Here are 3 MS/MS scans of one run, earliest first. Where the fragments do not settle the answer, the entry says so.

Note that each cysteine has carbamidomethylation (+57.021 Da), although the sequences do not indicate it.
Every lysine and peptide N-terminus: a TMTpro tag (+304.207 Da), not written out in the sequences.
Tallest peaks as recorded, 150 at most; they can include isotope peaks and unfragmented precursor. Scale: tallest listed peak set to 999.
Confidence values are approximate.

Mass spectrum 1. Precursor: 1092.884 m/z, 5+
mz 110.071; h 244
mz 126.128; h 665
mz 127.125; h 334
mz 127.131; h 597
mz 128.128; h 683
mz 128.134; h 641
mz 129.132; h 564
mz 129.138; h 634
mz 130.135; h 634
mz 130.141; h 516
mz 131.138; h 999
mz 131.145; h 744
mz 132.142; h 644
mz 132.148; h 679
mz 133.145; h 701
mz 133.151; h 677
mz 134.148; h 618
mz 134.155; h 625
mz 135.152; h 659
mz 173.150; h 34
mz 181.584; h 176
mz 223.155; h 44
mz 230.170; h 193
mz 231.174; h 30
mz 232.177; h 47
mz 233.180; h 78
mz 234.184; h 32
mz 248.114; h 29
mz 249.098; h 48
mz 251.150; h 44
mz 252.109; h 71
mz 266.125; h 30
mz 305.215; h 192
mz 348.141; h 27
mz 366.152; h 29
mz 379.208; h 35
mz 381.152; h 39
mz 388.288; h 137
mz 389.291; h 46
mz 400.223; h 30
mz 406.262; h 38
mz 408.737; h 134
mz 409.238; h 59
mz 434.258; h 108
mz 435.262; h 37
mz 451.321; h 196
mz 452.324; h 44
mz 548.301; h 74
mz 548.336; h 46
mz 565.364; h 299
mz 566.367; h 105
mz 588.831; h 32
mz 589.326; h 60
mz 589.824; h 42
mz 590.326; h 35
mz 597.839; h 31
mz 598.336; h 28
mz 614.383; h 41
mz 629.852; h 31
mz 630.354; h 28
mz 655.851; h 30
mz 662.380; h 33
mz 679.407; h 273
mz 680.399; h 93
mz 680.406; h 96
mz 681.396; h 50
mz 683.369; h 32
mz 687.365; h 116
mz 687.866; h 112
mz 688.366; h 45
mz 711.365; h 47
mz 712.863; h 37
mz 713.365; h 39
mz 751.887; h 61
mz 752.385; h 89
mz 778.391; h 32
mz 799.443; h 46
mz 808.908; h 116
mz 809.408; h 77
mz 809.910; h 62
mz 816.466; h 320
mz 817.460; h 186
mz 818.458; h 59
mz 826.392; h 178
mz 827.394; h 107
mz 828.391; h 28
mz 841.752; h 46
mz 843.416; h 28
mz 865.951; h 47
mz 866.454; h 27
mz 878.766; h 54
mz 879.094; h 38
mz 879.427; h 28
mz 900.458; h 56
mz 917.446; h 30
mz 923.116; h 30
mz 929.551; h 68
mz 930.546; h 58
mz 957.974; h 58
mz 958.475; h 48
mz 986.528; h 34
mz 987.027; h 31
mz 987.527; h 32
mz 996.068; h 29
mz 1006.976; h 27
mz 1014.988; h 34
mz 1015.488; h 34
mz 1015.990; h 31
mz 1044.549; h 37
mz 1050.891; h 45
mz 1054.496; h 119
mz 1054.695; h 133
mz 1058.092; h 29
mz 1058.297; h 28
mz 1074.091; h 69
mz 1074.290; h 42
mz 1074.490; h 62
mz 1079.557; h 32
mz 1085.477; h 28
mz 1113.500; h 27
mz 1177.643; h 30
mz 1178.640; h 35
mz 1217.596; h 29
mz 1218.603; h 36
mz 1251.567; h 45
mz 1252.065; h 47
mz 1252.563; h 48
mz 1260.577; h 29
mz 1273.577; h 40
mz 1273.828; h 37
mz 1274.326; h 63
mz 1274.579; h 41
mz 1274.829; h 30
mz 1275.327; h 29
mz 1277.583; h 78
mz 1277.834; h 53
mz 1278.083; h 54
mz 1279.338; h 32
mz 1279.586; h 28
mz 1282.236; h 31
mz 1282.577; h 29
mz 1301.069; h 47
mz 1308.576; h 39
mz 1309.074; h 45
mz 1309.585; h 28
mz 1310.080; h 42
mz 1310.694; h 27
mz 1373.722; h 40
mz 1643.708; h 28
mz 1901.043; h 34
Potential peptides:
#1 ENYDKDENIS(ph)DDENNDDQHNNS(ph)DKDDDQHIHNNK (confidence 99%)
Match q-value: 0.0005 | Protein match: WD repeat-containing protein (PF3D7_0725300, Q8IBJ8) | Position in protein: 403-436 | Organism: Plasmodium falciparum
Ion assignments: 131.138 (reporter ion); 131.145 (reporter ion); 133.145 (reporter ion); 128.128 (reporter ion); 132.148 (reporter ion); 133.151 (reporter ion); 126.128 (reporter ion); 135.152 (reporter ion); 132.142 (reporter ion); 128.134 (reporter ion); 129.138 (reporter ion); 130.135 (reporter ion); 134.155 (reporter ion); 134.148 (reporter ion); 127.131 (reporter ion); 129.132 (reporter ion); 130.141 (reporter ion); 127.125 (reporter ion); 816.466 (y4); 565.364 (y2); 679.407 (y3); 110.071 (imm H); 451.321 (y1); 305.215 (intact tag); 826.392 (b4); 408.737 (y4^2); 687.365 (b6^2); 808.908 (b8^2); 687.866 (b6^2 iso1); 434.258 (b1); 827.394 (b4 iso1); 566.367 (y2 iso1); 680.406 (y3 iso1); 752.385 (b7^2 iso1); 809.408 (b8^2 iso1); 548.301 (b2); 252.109 (int(HN)); 929.551 (y5); 809.910 (b8^2 iso2); 751.887 (b7^2); 589.326 (y7-17^2); 409.238 (y4^2 iso1); 930.546 (y5 iso1); 711.365 (b3); 799.443 (y4-17); 548.336 (y2-17); 688.366 (b6^2 iso2); 1309.074 (b17-98^2 iso1); 251.150 (int(HI)); 452.324 (y1 iso1); 223.155 (int(HI-28)); 589.824 (y7-17^2 iso1); 1310.080 (b17-98^2 iso3); 1373.722 (b6); 713.365 (y9^2 iso1); 381.152 (int(DQH)); 1308.576 (b17-98^2); 406.262 (a1); 712.863 (y9^2); 435.262 (b1 iso1); 590.326 (y7-17^2 iso2); 379.208 (int(QHI)); 1178.640 (y7-17 iso1); 1015.488 (b12-98^2 iso1); 986.528 (y11^2); 1014.988 (b12-98^2); 662.380 (y3-17); 987.527 (y11^2 iso2); 683.369 (a3); 778.391 (int(DKDD)); 597.839 (y7^2); 1015.990 (b12-98^2 iso2); 629.852 (b5^2); 987.027 (y11^2 iso1); 266.125 (int(QH)); 400.223 (y4-17^2); 1177.643 (y7-17); 366.152 (int(HNN)); 630.354 (b5^2 iso1); 598.336 (y7^2 iso1); 828.391 (b4 iso2); 1309.585 (b17-98^2 iso2)

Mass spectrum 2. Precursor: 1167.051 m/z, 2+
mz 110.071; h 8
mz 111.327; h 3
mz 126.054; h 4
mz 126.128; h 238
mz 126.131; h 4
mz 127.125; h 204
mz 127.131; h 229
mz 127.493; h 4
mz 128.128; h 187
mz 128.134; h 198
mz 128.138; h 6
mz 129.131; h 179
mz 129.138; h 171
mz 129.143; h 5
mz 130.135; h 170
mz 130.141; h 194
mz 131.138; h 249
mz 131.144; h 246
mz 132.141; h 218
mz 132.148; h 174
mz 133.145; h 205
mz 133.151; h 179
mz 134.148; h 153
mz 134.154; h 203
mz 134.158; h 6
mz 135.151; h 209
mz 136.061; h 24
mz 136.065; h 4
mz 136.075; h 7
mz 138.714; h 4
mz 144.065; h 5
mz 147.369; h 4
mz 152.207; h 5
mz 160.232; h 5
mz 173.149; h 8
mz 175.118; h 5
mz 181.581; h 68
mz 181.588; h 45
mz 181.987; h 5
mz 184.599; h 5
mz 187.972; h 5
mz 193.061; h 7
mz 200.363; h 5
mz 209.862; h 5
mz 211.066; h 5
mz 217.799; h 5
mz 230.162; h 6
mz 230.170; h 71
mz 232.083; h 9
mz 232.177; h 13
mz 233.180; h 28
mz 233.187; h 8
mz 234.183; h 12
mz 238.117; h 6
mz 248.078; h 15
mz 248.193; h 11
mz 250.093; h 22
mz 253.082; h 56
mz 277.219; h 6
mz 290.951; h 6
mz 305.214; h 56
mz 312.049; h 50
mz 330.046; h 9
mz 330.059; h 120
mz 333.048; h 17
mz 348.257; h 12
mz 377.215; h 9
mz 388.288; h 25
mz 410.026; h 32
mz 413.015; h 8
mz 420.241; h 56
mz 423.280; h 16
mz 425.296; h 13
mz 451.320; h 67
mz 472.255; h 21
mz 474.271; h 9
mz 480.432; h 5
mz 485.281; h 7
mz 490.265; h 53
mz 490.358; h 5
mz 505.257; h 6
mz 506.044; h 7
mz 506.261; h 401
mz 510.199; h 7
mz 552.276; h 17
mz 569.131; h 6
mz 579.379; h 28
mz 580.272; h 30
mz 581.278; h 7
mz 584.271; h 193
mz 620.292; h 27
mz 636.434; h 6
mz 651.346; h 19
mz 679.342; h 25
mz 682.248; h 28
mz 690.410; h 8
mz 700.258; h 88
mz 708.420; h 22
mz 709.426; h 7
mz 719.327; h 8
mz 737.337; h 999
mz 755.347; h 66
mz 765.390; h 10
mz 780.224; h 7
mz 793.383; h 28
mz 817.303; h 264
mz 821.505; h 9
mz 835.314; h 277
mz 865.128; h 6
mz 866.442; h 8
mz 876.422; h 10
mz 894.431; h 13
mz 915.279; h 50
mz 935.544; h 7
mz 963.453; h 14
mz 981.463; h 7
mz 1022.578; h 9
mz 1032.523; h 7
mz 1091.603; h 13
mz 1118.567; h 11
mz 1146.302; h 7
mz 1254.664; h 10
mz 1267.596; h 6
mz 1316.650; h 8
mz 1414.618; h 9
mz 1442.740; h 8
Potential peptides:
#1 DCVNTSYS(ph)SNIEQK (confidence 35%)
#2 DCVNTSYSS(ph)NIEQK (confidence 30%)
#3 DCVNTS(ph)YSSNIEQK (confidence 20%)
#4 DCVNTSY(ph)SSNIEQK (confidence 5%)
Protein match: RNA-binding protein 25, putative (PF3D7_0610200, C6KSU9) | Position in protein: 386-399 | Organism: Plasmodium falciparum
Ion assignments for the first candidate: 131.138 (reporter ion); 131.144 (reporter ion); 126.128 (reporter ion); 127.131 (reporter ion); 132.141 (reporter ion); 135.151 (reporter ion); 133.145 (reporter ion); 127.125 (reporter ion); 134.154 (reporter ion); 128.134 (reporter ion); 130.141 (reporter ion); 128.128 (reporter ion); 129.131 (reporter ion); 133.151 (reporter ion); 132.148 (reporter ion); 129.138 (reporter ion); 130.135 (reporter ion); 134.148 (reporter ion); 451.320 (y1); 420.241 (b1); 305.214 (intact tag); 580.272 (b2); 579.379 (y2); 793.383 (b4); 679.342 (b3); 708.420 (y3); 651.346 (a3); 552.276 (a2); 963.453 (b6-18); 894.431 (b5); 1091.603 (y7-98); 1254.664 (y8-98); 876.422 (b5-18); 765.390 (a4); 1022.578 (y6); 1414.618 (b10-98); 821.505 (y4); 1442.740 (y10-98); 690.410 (y3-18); 866.442 (a5); 981.463 (b6); 581.278 (b2 iso1); 935.544 (y5); 136.075 (imm Y); 709.426 (y3 iso1); 134.158 (reporter ion); 128.138 (reporter ion); 129.143 (reporter ion); 126.131 (reporter ion)

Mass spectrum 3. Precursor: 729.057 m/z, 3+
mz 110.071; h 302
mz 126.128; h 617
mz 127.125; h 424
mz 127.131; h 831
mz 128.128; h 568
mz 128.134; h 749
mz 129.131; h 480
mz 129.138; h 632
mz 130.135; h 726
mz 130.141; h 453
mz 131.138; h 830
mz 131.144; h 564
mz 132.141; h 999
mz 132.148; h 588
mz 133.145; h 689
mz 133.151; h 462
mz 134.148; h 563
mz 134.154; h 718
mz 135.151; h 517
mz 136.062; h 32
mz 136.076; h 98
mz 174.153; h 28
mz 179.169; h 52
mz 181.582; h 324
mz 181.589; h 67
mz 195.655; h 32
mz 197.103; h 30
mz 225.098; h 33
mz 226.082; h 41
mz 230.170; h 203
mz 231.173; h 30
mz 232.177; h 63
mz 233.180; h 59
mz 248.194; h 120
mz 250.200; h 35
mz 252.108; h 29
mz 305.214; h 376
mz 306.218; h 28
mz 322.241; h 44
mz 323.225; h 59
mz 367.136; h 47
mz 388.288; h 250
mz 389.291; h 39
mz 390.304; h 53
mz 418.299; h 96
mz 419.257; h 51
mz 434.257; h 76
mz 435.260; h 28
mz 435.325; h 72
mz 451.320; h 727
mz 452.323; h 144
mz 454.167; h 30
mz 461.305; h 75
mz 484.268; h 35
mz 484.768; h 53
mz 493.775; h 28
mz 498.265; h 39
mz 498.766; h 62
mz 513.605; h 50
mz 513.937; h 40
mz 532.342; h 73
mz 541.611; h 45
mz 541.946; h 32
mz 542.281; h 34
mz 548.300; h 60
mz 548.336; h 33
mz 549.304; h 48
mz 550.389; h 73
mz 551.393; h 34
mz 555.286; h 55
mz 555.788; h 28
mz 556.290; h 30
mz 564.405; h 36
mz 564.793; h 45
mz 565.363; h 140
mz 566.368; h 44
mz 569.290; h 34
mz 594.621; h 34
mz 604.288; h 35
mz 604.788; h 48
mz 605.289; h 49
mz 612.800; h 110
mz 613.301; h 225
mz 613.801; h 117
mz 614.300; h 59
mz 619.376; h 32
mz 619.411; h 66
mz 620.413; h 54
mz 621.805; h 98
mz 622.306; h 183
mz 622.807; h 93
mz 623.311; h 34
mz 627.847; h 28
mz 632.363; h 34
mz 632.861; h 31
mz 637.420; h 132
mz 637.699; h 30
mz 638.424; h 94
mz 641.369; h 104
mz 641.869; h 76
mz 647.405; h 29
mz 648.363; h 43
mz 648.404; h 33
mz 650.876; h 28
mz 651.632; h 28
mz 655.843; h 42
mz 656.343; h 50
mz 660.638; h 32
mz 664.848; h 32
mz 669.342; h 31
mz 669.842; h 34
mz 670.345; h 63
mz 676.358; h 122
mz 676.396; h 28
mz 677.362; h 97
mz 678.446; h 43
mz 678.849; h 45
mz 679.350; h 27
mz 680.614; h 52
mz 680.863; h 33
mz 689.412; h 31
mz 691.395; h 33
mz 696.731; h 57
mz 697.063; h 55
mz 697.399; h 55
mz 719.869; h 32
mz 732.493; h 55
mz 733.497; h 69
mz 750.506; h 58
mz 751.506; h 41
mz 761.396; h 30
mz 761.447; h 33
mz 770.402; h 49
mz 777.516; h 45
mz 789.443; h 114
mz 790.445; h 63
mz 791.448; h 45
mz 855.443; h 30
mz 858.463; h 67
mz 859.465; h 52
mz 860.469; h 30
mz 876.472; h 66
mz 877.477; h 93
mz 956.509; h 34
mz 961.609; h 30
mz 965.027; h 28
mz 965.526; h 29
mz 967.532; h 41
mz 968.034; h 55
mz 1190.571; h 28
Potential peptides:
#1 ENQLS(ph)HNDLLSVK (confidence 99%)
Protein match: Regulator of chromosome condensation-PP1-interacting protein (PF3D7_0919900, Q8I2V4) | Position in protein: 2792-2804 | Organism: Plasmodium falciparum
Ion assignments: 132.141 (reporter ion); 127.131 (reporter ion); 131.138 (reporter ion); 128.134 (reporter ion); 451.320 (y1); 130.135 (reporter ion); 134.154 (reporter ion); 133.145 (reporter ion); 129.138 (reporter ion); 126.128 (reporter ion); 132.148 (reporter ion); 128.128 (reporter ion); 131.144 (reporter ion); 134.148 (reporter ion); 135.151 (reporter ion); 129.131 (reporter ion); 133.151 (reporter ion); 130.141 (reporter ion); 127.125 (reporter ion); 305.214 (intact tag); 110.071 (imm H); 452.323 (y1 iso1); 637.420 (y3); 676.358 (b3); 789.443 (b4); 612.800 (b8-98^2); 677.362 (b3 iso1); 638.424 (y3 iso1); 434.257 (b1); 550.389 (y2); 858.463 (b5-98); 619.411 (y3-18); 790.445 (b4 iso1); 548.300 (b2); 750.506 (y4); 732.493 (y4-18); 555.286 (b7-98^2); 620.413 (y3-18 iso1); 859.465 (b5-98 iso1); 367.136 (int(HND)); 791.448 (b4 iso2); 648.363 (a3); 751.506 (y4 iso1); 498.265 (b6-98^2); 669.842 (b9-98^2 iso1); 551.393 (y2 iso1); 761.447 (a4); 669.342 (b9-98^2); 556.290 (b7-98^2 iso2); 860.469 (b5-98 iso2); 435.260 (b1 iso1); 306.218 (intact tag iso1); 555.788 (b7-98^2 iso1)

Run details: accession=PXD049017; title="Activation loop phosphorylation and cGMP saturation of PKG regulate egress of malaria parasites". Sample source (organism): Plasmodium falciparum 3D7. Sample conditions: strain: 3D7; material: schizonts; treatment: compound 2 for 2 h then washout for 15 min; extract: phosphopeptides (SMOAC TiO2 and Fe-NTA), high pH reversed-phase fraction; tmt mix: PKG-GFP control, pkg T695A and pkg T695E lines (rapamycin treated), 3 biological x 2 technical replicates; fraction: 4. Proteolysis was carried out with trypsin. Fragmentation was carried out by HCD, with Orbitrap Eclipse as the instrument.